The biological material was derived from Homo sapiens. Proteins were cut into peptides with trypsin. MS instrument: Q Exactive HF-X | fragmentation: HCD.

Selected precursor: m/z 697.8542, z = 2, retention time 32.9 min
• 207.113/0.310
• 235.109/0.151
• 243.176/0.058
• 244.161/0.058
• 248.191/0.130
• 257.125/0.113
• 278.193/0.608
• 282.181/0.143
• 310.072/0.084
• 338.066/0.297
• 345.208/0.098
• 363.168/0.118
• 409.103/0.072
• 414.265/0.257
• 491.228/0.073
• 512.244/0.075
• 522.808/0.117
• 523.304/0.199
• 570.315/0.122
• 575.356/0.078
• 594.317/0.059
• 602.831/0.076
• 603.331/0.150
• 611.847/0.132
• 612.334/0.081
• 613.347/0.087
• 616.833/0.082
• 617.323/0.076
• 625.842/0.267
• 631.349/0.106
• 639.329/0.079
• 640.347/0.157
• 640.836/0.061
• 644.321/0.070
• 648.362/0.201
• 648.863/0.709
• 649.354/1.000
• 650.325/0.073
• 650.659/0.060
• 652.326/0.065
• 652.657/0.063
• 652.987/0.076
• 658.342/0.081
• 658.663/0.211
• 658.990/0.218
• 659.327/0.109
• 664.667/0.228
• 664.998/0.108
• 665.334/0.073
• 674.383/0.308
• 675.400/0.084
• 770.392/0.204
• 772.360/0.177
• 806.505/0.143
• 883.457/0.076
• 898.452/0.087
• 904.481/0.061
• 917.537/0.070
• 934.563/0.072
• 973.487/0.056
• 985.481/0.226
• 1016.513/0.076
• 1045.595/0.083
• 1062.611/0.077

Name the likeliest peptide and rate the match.
1. AYQQK[Label:2H(4)]PYPS[Phospho]PK[Label:2H(4)] (99%)

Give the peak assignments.
648.86 is prec-H3PO4^2; 207.11 is a2; 674.38 is y6-H3PO4; 414.27 is y4-H3PO4; 772.36 is y6; 235.11 is b2; 806.51 is y7-H3PO4; 248.19 is y2; 363.17 is b3; 613.35 is y10-H3PO4^2; 883.46 is b7; 512.24 is y4; 491.23 is b4; 934.56 is y8-H3PO4; 904.48 is y7

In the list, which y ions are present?
y2, y4, y6 and y7.